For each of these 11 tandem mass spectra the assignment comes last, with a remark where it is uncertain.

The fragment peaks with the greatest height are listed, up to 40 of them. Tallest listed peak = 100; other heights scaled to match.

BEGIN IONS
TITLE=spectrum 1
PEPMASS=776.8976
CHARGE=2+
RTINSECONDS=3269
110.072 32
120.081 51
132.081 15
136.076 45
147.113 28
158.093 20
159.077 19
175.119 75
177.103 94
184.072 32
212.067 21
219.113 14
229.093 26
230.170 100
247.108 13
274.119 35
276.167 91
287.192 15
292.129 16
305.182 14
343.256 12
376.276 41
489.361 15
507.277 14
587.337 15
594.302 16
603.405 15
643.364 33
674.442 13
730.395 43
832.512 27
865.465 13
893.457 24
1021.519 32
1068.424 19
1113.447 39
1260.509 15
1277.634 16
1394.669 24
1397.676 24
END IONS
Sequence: [+229.1629]-GATQSGINFGN[+0.9840]TR [long shot, 35%] or [+229.1629]-GATQSGIN[+0.9840]FGNTR [long shot, 20%] or other [toss-up, 45%]
Peak labels for the leading candidate: Imm-F (120.081); y1-NH3 (158.093); y1 (175.119); cleaved tag (230.170); y2 (276.167); b1 (287.192); b4 (587.337); b11 (1277.634)

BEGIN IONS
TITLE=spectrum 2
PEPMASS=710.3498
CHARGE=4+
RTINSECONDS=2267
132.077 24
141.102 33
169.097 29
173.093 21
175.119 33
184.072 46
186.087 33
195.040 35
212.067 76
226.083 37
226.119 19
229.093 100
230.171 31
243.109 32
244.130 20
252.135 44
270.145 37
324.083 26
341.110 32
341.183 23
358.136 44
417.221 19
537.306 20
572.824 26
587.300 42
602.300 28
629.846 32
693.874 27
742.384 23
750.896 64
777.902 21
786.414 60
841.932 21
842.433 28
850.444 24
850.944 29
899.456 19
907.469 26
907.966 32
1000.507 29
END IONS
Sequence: NNEPATAAAGQNQANQNANK[+229.1629]GQNQR [near certain, 99%]
Peak labels: internal PA-CO (141.102); internal PA (169.097); internal AT (173.093); y1 (175.119); internal GQ (186.087); b2-NH3 (212.067); internal ATA-H2O (226.119); b2 (229.093); cleaved tag (230.171); internal QN (243.109); internal ATA (244.130); internal PAT-H2O (252.135); internal PAT (270.145); b3-NH3 (341.110); internal PATA (341.183); b3 (358.136); y3 (417.221); y7 2+ (537.306); y8 2+ (572.824); y5 (602.300); y9 2+ (629.846); y10 2+ (693.874); y11-NH3 2+ (742.384); y11 2+ (750.896); y12-NH3 2+ (777.902); y12 2+ (786.414); y13-NH3 2+ (841.932); y13-NH3 2+ M+1 (842.433); y13 2+ (850.444); y13 2+ M+1 (850.944); y14 2+ (907.469); y14 2+ M+1 (907.966)

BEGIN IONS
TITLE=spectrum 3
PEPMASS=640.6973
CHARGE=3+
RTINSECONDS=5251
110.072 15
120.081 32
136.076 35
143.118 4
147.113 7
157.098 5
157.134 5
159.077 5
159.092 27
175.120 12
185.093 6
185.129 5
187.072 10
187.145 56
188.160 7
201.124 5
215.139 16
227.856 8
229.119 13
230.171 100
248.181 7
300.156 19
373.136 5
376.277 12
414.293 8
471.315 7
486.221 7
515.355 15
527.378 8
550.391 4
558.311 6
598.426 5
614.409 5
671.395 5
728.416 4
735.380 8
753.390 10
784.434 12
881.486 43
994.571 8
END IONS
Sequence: [+229.1629]-DVGDLPVIPPPSTGLGR at M+1 [toss-up, 60%] or other [toss-up, 40%]
Peak labels: y1 (175.120); cleaved tag (230.171); y8 (784.434); y9 (881.486); y10 (994.571)

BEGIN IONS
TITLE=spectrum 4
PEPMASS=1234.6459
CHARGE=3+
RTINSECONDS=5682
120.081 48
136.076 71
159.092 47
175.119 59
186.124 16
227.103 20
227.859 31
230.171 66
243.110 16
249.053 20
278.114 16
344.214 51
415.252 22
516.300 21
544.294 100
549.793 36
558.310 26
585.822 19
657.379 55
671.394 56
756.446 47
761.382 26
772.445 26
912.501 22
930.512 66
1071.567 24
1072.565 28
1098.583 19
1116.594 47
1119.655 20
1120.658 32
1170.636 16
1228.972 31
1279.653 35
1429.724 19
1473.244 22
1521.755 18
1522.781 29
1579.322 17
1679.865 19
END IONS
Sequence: [+229.1629]-NAEIVSGGNVFYNPVQEFNRDLSIAALNVYR at M+3 [very likely, 90%]
Peak labels: Imm-F (120.081); Imm-Y (136.076); y1 (175.119); cleaved tag (230.171); internal YN (278.114); b1 (344.214); b2 (415.252); a3 (516.300); b3 (544.294); b4 (657.379); b5 (756.446); b9 (1071.567); b9 M+1 (1072.565); y10 (1119.655); y10 M+1 (1120.658); b10 (1170.636)

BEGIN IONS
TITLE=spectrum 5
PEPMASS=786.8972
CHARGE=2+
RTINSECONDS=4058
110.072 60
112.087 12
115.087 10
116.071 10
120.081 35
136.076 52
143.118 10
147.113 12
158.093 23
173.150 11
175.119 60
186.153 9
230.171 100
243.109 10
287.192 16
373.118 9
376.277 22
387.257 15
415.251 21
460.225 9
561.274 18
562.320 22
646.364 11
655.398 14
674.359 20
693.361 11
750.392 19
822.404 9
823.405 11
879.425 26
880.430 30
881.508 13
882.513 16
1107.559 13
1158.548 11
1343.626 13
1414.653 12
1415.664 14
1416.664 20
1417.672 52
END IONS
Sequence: [+229.1629]-GQFMEGLNQYR at M+1 [near certain, 99%]
Peak labels: Imm-R-NH3 (112.087); Imm-F (120.081); Imm-Y (136.076); y1-NH3 (158.093); y1 (175.119); cleaved tag (230.171); b1 (287.192); a2 (387.257); b2 (415.251); b3 (562.320); b4 (693.361); y6 (750.392); b5 (822.404); b5 M+1 (823.405); b6 (879.425); b6 M+1 (880.430)

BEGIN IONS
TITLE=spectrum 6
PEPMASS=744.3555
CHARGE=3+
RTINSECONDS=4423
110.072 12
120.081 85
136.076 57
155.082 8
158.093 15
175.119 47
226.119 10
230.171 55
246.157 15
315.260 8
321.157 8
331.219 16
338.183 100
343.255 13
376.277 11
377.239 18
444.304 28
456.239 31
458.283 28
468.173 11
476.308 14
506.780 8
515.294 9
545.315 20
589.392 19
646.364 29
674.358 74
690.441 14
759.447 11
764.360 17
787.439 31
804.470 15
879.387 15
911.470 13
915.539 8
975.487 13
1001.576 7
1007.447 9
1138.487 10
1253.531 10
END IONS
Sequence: LDSELK[+229.1629]NM[+15.9949]QDMVEDYR [long shot, 35%] or LDSELK[+229.1629]NMQDM[+15.9949]VEDYR [long shot, 30%] or other [long shot, 35%]
Peak labels for the leading candidate: Imm-Y (136.076); y1-NH3 (158.093); y1 (175.119); cleaved tag (230.171); y2-NH3 (321.157); y2 (338.183); b7-NH3 2+ (506.780); b7 2+ (515.294); b6 (915.539); y9-CH4SO (1138.487)

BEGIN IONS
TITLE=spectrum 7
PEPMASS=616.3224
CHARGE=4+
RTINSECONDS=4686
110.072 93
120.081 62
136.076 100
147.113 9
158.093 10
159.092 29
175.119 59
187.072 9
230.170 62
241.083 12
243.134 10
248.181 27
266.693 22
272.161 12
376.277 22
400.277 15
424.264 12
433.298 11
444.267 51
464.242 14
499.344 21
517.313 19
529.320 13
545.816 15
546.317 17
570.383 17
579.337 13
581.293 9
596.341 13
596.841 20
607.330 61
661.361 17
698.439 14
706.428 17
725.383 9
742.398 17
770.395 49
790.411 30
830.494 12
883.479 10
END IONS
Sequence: [+229.1629]-VDYYLEEETGWSLDRK[+229.1629] at M+1 [near certain, 99%]
Peak labels: Imm-Y (136.076); Imm-W (159.092); cleaved tag (230.170); internal LE (243.134); y2 2+ (266.693); y1 (376.277); y5 2+ (424.264); b2 (444.267); y7 2+ (545.816); y7 2+ M+1 (546.317); a3 (579.337); y8 2+ (596.341); y8 2+ M+1 (596.841); b3 (607.330); y10 2+ (725.383); a4 (742.398); b4 (770.395); y5-NH3 (830.494); b5 (883.479)

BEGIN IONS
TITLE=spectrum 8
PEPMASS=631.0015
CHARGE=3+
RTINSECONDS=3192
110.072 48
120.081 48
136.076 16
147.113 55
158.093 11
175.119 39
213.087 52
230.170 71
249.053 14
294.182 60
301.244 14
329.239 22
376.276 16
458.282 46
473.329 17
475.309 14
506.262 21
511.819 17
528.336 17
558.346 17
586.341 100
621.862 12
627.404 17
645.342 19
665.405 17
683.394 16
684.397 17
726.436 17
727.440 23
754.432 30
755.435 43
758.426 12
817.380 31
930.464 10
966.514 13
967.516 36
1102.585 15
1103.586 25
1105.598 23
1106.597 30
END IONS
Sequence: [+229.1629]-EVEDDLASHSTTK[+229.1629] at M+1 [likely, 75%] or other [long shot, 25%]
Peak labels: Imm-H (110.072); cleaved tag (230.170); y1 (376.276); b2 (458.282); y4 (665.405); b5 (817.380); b6 (930.464)

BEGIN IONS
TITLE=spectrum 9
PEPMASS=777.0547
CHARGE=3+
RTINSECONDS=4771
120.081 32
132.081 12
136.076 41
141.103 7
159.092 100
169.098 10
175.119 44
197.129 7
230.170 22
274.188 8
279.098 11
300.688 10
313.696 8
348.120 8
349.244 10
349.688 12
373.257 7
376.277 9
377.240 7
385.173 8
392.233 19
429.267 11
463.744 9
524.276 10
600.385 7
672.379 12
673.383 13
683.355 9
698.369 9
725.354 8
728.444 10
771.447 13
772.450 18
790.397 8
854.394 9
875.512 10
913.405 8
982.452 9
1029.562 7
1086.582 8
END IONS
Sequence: [+229.1629]-FM[+15.9949]SNEQLDNEFQNLVVR at M+1 [near certain, 99%]
Peak labels: Imm-F (120.081); y1 (175.119); cleaved tag (230.170); y2 (274.188); a1 (349.244); y3 (373.257); b1 (377.240); b2 (524.276); y5 (600.385); b4 (725.354); y6 (728.444); b5-CH4SO (790.397); b5 (854.394); y7 (875.512); b6 (982.452)

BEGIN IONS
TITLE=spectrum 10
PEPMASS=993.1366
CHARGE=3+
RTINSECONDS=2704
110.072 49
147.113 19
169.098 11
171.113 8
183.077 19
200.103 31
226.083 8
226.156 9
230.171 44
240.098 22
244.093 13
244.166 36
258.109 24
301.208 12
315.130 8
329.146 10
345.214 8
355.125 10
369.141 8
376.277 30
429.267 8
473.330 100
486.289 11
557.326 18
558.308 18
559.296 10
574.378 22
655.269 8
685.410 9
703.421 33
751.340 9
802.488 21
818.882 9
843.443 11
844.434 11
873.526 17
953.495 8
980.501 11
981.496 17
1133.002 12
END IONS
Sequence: AQEPTSHPAENENQQEQDAAVETPK[+229.1629] [very likely, 90%]
Peak labels: Imm-H (110.072); internal PA (169.098); internal AV (171.113); b2-NH3 (183.077); b2 (200.103); internal EN-H2O (226.083); cleaved tag (230.171); internal QE-H2O (240.098); internal EN (244.093); internal QE (258.109); internal AEN (315.130); b3 (329.146); y1 (376.277); y2 (473.330); y3 (574.378); internal PAENEN (655.269); y4-H2O (685.410); y4 (703.421); b7 (751.340); y5 (802.488); y6 (873.526)

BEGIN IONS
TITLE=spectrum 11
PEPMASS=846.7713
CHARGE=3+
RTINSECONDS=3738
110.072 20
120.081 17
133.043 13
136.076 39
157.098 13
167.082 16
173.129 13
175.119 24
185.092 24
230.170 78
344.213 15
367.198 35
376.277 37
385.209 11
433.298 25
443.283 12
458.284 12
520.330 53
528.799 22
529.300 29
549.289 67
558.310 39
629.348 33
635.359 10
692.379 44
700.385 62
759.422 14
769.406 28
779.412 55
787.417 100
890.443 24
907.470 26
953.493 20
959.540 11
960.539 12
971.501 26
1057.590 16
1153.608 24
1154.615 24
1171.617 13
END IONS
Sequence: [+229.1629]-NVDAASPSLSIC[+57.0215]SVQSGDSGK[+229.1629] at M+1 [near certain, 99%]
Peak labels: Imm-C(cam) (133.043); internal SP-CO (157.098); internal SP-H2O (167.082); internal SP (185.092); cleaved tag (230.170); b1 (344.213); y1 (376.277); internal SPSL (385.209); y2 (433.298); b2 (443.283); y3 (520.330); b3 (558.310); b4 (629.348); y4 (635.359); y5 (692.379); b5 (700.385); a6 (759.422); b6-H2O (769.406); y6 (779.412); b6 (787.417); y7-NH3 (890.443); y7 (907.470); b8-H2O (953.493); b8 (971.501); b10-H2O (1153.608); b10-H2O M+1 (1154.615); b10 (1171.617)

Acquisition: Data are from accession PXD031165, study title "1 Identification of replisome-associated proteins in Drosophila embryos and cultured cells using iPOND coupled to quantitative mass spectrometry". Sampled organism(s): Drosophila melanogaster. Experimental condition: extract: iPOND streptavidin pull-down of EdU-labelled nascent chromatin; multiplexed conditions: EdU pulse and thymidine chase replicates. The proteins were cleaved with trypsin. MS2 fragmentation method: HCD.